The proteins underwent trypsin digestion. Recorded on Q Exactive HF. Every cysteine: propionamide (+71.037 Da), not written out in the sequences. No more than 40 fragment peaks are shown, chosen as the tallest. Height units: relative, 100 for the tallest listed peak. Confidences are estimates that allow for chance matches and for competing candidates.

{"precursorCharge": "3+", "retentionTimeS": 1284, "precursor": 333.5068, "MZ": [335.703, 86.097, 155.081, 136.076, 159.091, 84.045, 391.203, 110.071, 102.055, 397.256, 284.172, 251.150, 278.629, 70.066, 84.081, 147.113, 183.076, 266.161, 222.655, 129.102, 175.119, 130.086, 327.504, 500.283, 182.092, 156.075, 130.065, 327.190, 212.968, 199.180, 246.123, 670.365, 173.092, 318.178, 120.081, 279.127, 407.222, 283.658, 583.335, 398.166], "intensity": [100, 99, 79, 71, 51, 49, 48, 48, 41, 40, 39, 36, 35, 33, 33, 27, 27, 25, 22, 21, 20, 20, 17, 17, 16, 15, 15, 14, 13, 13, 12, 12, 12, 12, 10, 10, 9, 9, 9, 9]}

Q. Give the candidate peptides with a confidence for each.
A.
1. QAESWLHK: near certain

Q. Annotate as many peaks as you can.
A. 147.11 y1 | 284.17 y2 | 397.26 y3 | 583.34 y4 | 670.37 y5 | 129.10 y1-H2O | 130.09 y1-NH3 | 266.16 y2-H2O | 283.66 y4-NH3(2+) | 391.20 y6-H2O(2+) | 182.09 b2-H2O | 183.08 b2-NH3 | 398.17 b4-H2O | 327.50 precursor-H2O(3+) | 84.05 imm. E-H2O | 84.08 imm. K-NH3 | 86.10 imm. L/I | 102.06 imm. E | 110.07 imm. H | 159.09 imm. W